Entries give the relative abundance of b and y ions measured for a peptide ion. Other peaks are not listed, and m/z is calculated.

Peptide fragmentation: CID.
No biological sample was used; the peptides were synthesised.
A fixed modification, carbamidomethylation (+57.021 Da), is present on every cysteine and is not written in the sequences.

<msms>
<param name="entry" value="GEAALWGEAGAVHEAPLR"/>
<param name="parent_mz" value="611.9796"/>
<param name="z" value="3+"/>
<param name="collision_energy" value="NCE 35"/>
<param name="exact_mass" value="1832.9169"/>
<mz_array>175.119 187.071 228.650 258.108 288.203 293.171 329.146 361.701 385.256 411.235 442.230 446.754 456.293 475.264 575.304 585.336 603.815 628.309 685.330 696.855 722.394 725.341 753.397 773.868 788.915 814.373 821.463 824.434 830.410 885.410 892.500 942.432 949.521 1013.469 1020.559 1112.537 1206.623</mz_array>
<intensity_array>1 2 1 4 1 1 5 2 1 1 14 4 1 6 5 2 63 15 2 100 1 2 37 1 18 2 1 23 2 2 1 2 1 1 1 1 1</intensity_array>
<label>"y_1" "b_2" "y_4²⁺" "b_3" "y_2" "y_5²⁺" "b_4" "y_6²⁺" "y_3" "y_7²⁺" "b_5" "y_8²⁺" "y_4" "y_9²⁺" "y_11²⁺" "y_5" "y_12²⁺" "b_6" "b_7" "y_13²⁺" "y_6" "b_15²⁺" "y_14²⁺" "b_16²⁺" "y_15²⁺" "b_8" "y_7" "y_16²⁺" "b_17²⁺" "b_9" "y_8" "b_10" "y_9" "b_11" "y_10" "b_12" "y_12"</label>
</msms>

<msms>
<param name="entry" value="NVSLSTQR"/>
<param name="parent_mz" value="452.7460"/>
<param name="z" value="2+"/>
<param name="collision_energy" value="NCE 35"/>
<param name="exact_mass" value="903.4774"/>
<mz_array>175.119 214.119 301.151 303.178 346.190 404.225 414.235 491.257 501.267 602.314 604.341 691.373 730.373 790.442</mz_array>
<intensity_array>1 31 3 1 1 3 3 13 2 1 9 100 1 1</intensity_array>
<label>"y_1" "b_2" "b_3" "y_2" "y_6²⁺" "y_3" "b_4" "y_4" "b_5" "b_6" "y_5" "y_6" "b_7" "y_7"</label>
</msms>

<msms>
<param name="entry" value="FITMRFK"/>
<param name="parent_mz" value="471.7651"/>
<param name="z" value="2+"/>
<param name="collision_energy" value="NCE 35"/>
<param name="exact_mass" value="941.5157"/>
<mz_array>147.113 261.160 291.165 294.181 325.178 341.689 362.207 398.231 398.712 450.282 493.248 581.323 649.349 682.370 795.455 796.417</mz_array>
<intensity_array>1 12 1 1 1 10 3 5 3 3 1 10 3 100 3 5</intensity_array>
<label>"y_1" "b_2" "y_4²⁺" "y_2" "b_5²⁺" "y_5²⁺" "b_3" "y_6²⁺" "b_6²⁺" "y_3" "b_4" "y_4" "b_5" "y_5" "y_6" "b_6"</label>
</msms>

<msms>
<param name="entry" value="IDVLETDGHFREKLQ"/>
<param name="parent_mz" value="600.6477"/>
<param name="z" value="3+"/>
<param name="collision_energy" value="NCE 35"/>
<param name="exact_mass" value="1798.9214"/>
<mz_array>229.118 259.153 260.160 328.187 337.203 388.255 410.737 441.271 479.267 507.778 517.298 564.272 565.291 570.313 615.815 642.323 671.361 673.399 680.336 706.844 736.878 770.891 786.388 786.412 820.468 827.433 843.926 957.526 980.468 1014.548 1127.537 1230.623</mz_array>
<intensity_array>8 1 1 13 1 1 2 4 2 12 1 2 10 5 15 1 19 2 48 1 92 3 100 100 1 9 43 1 1 2 1 1</intensity_array>
<label>"b_2" "y_4²⁺" "y_2" "b_3" "y_5²⁺" "y_3" "y_6²⁺" "b_4" "y_7²⁺" "y_8²⁺" "y_4" "b_10²⁺" "y_9²⁺" "b_5" "y_10²⁺" "b_11²⁺" "b_6" "y_5" "y_11²⁺" "b_12²⁺" "y_12²⁺" "b_13²⁺" "b_7" "y_13²⁺" "y_6" "b_14²⁺" "y_14²⁺" "y_7" "b_9" "y_8" "b_10" "y_10"</label>
</msms>

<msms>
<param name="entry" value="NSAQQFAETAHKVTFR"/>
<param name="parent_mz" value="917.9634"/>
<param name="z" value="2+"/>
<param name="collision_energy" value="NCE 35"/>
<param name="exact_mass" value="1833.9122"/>
<mz_array>273.119 322.187 401.178 423.235 480.275 522.303 529.237 580.315 593.268 650.398 653.849 657.315 676.305 717.878 747.342 757.373 781.907 787.457 817.426 858.494 860.942 876.385 959.542 977.432 1048.469 1088.585 1159.622 1185.528 1306.690 1313.623 1412.692 1434.749 1513.739 1562.807 1633.844 1660.808</mz_array>
<intensity_array>5 6 5 50 2 51 10 2 1 64 5 3 12 9 10 3 28 79 76 62 37 14 89 5 6 66 100 30 83 48 25 38 7 7 1 16</intensity_array>
<label>"b_3" "y_2" "b_4" "y_3" "y_8²⁺" "y_4" "b_5" "y_10²⁺" "b_11²⁺" "y_5" "y_11²⁺" "b_12²⁺" "b_6" "y_12²⁺" "b_7" "b_14²⁺" "y_13²⁺" "y_6" "y_14²⁺" "y_7" "y_15²⁺" "b_8" "y_8" "b_9" "b_10" "y_9" "y_10" "b_11" "y_11" "b_12" "b_13" "y_12" "b_14" "y_13" "y_14" "b_15"</label>
</msms>

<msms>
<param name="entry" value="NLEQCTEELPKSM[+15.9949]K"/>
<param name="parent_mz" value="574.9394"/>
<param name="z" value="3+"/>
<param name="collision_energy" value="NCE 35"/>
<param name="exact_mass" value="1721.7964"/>
<mz_array>228.134 255.141 294.148 303.668 357.177 360.210 381.180 424.731 485.235 489.252 509.275 539.776 606.328 619.791 645.266 671.819 683.821 719.412 746.314 748.342 788.853 804.884 848.455 875.356 977.497 1004.399 1078.545 1117.483 1238.576</mz_array>
<intensity_array>8 1 1 1 5 1 1 1 1 1 1 4 3 6 1 1 26 1 1 100 1 2 1 1 1 1 1 1 1</intensity_array>
<label>"b_2" "y_4²⁺" "y_2" "y_5²⁺" "b_3" "y_6²⁺" "y_3" "y_7²⁺" "b_4" "y_8²⁺" "y_4" "y_9²⁺" "y_5" "y_10²⁺" "b_5" "b_11²⁺" "y_11²⁺" "y_6" "b_6" "y_12²⁺" "b_13²⁺" "y_13²⁺" "y_7" "b_7" "y_8" "b_8" "y_9" "b_9" "y_10"</label>
</msms>

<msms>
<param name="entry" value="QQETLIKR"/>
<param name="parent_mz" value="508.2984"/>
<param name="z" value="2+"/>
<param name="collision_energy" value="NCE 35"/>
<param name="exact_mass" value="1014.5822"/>
<mz_array>175.119 257.124 303.214 315.719 380.240 386.167 416.298 421.243 444.269 487.215 529.382 600.299 630.430 713.383 759.472 841.478 887.531</mz_array>
<intensity_array>10 3 6 2 2 100 6 1 11 2 2 1 6 3 13 7 4</intensity_array>
<label>"y_1" "b_2" "y_2" "y_5²⁺" "y_6²⁺" "b_3" "y_3" "b_7²⁺" "y_7²⁺" "b_4" "y_4" "b_5" "y_5" "b_6" "y_6" "b_7" "y_7"</label>
</msms>

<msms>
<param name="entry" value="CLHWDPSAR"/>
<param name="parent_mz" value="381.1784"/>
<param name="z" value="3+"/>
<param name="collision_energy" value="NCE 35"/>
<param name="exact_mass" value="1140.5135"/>
<mz_array>167.098 175.119 215.624 246.156 273.138 274.122 299.134 333.188 356.647 366.177 405.174 411.181 430.241 434.707 448.690 484.208 491.249 545.268 597.260 712.287 731.347 809.340 896.372</mz_array>
<intensity_array>1 2 33 11 2 3 6 19 100 10 4 11 79 12 2 1 7 4 1 13 1 1 1</intensity_array>
<label>"y_3²⁺" "y_1" "y_4²⁺" "y_2" "y_5²⁺" "b_2" "b_4²⁺" "y_3" "b_5²⁺" "y_6²⁺" "b_6²⁺" "b_3" "y_4" "y_7²⁺" "b_7²⁺" "b_8²⁺" "y_8²⁺" "y_5" "b_4" "b_5" "y_6" "b_6" "b_7"</label>
</msms>

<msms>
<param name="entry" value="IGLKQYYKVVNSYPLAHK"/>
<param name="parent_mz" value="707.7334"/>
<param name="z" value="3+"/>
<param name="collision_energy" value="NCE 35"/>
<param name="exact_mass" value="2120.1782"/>
<mz_array>283.176 284.172 284.197 352.211 355.209 408.224 412.292 465.246 468.293 497.790 514.780 540.350 547.324 564.314 565.346 596.858 628.362 653.880 697.396 703.414 728.409 778.927 791.425 815.441 827.454 855.454 866.477 883.996 919.502 919.514 929.484 988.044 994.572 1004.554 1028.552 1093.641 1127.621 1192.709 1255.716 1306.752 1393.784 1418.779 1556.847 1837.996 1838.021</mz_array>
<intensity_array>3 14 14 3 8 2 6 7 3 15 10 24 100 14 70 70 20 22 6 1 34 46 22 43 7 66 52 14 87 87 85 59 22 11 63 13 19 8 1 1 1 1 2 1 1</intensity_array>
<label>"y_5²⁺" "y_2" "b_3" "b_6²⁺" "y_3" "y_7²⁺" "b_4" "y_8²⁺" "y_4" "b_8²⁺" "y_9²⁺" "b_5" "b_9²⁺" "y_10²⁺" "y_5" "b_10²⁺" "y_11²⁺" "b_11²⁺" "b_12²⁺" "b_6" "y_6" "b_13²⁺" "y_13²⁺" "y_7" "b_14²⁺" "y_14²⁺" "b_7" "b_15²⁺" "y_15²⁺" "b_16²⁺" "y_8" "b_17²⁺" "b_8" "y_17²⁺" "y_9" "b_9" "y_10" "b_10" "y_11" "b_11" "b_12" "y_12" "b_13" "y_15" "b_16"</label>
</msms>

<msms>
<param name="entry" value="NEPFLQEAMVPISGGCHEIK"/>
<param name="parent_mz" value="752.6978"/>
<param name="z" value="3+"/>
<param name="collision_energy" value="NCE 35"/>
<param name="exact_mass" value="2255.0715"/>
<mz_array>244.093 260.197 263.653 341.146 372.179 389.239 400.690 444.206 488.214 500.748 526.298 549.274 598.808 601.298 664.328 686.329 699.847 729.357 764.368 800.372 828.398 858.399 884.940 887.404 929.436 934.427 958.474 998.948 1000.488 1055.490 1060.477 1071.522 1097.541 1159.545 1196.609 1256.598 1327.650 1398.687</mz_array>
<intensity_array>53 6 2 8 6 3 3 6 7 9 5 75 24 31 20 14 29 19 32 17 100 5 33 26 14 15 48 20 9 6 10 10 32 26 6 1 3 1</intensity_array>
<label>"b_2" "y_2" "y_4²⁺" "b_3" "y_6²⁺" "y_3" "y_7²⁺" "y_8²⁺" "b_4" "y_9²⁺" "y_4" "y_10²⁺" "y_11²⁺" "b_5" "y_12²⁺" "y_5" "y_13²⁺" "b_6" "y_14²⁺" "y_7" "y_15²⁺" "b_7" "y_16²⁺" "y_8" "b_8" "b_17²⁺" "y_17²⁺" "b_18²⁺" "y_9" "b_19²⁺" "b_9" "y_19²⁺" "y_10" "b_10" "y_11" "b_11" "y_12" "y_13"</label>
</msms>

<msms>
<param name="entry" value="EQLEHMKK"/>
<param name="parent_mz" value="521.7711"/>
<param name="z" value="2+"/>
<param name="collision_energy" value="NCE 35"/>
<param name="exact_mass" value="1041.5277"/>
<mz_array>147.113 258.108 272.157 275.208 371.193 393.221 406.248 448.718 457.250 500.235 543.307 637.294 672.350 768.334 785.434 896.429 913.492</mz_array>
<intensity_array>2 24 3 24 9 25 34 71 42 37 84 21 54 36 83 100 1</intensity_array>
<label>"y_1" "b_2" "y_4²⁺" "y_2" "b_3" "y_6²⁺" "y_3" "b_7²⁺" "y_7²⁺" "b_4" "y_4" "b_5" "y_5" "b_6" "y_6" "b_7" "y_7"</label>
</msms>

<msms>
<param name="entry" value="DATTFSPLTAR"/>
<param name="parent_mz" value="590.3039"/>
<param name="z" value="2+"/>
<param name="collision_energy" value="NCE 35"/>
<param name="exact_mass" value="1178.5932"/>
<mz_array>175.119 187.071 246.156 279.174 288.119 347.204 389.167 396.224 446.748 460.288 497.272 532.790 536.235 557.341 623.267 644.373 720.320 791.441 833.404 892.489 934.452 993.536 1005.489 1064.573</mz_array>
<intensity_array>1 2 5 1 10 6 9 1 4 2 40 5 35 43 18 100 1 60 3 26 6 4 2 1</intensity_array>
<label>"y_1" "b_2" "y_2" "y_5²⁺" "b_3" "y_3" "b_4" "y_7²⁺" "y_8²⁺" "y_4" "y_9²⁺" "y_10²⁺" "b_5" "y_5" "b_6" "y_6" "b_7" "y_7" "b_8" "y_8" "b_9" "y_9" "b_10" "y_10"</label>
</msms>

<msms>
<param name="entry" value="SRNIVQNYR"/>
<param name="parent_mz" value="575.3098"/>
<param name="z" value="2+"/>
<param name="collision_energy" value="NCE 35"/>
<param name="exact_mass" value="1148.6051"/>
<mz_array>175.119 244.140 285.672 338.182 340.180 358.183 396.722 406.722 452.225 471.267 488.254 531.794 570.336 580.284 679.352 698.394 792.436 812.437 906.479 975.501 1062.580</mz_array>
<intensity_array>15 20 1 16 3 19 1 2 30 26 6 12 16 20 100 40 43 43 88 36 1</intensity_array>
<label>"y_1" "b_2" "b_5²⁺" "y_2" "y_5²⁺" "b_3" "y_6²⁺" "b_7²⁺" "y_3" "b_4" "b_8²⁺" "y_8²⁺" "b_5" "y_4" "y_5" "b_6" "y_6" "b_7" "y_7" "b_8" "y_8"</label>
</msms>

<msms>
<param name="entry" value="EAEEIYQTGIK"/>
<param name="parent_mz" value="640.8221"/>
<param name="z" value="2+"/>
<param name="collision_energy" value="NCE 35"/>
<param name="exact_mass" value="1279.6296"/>
<mz_array>201.087 260.197 317.218 330.130 355.198 411.740 418.266 459.172 476.261 540.782 546.325 572.256 576.301 709.388 735.320 822.472 863.378 951.515 964.426 1021.447 1080.557 1134.531 1151.594</mz_array>
<intensity_array>1 2 8 2 1 1 16 6 1 5 25 16 1 100 6 26 4 12 3 2 6 7 1</intensity_array>
<label>"b_2" "y_2" "y_3" "b_3" "y_6²⁺" "y_7²⁺" "y_4" "b_4" "y_8²⁺" "y_9²⁺" "y_5" "b_5" "y_10²⁺" "y_6" "b_6" "y_7" "b_7" "y_8" "b_8" "b_9" "y_9" "b_10" "y_10"</label>
</msms>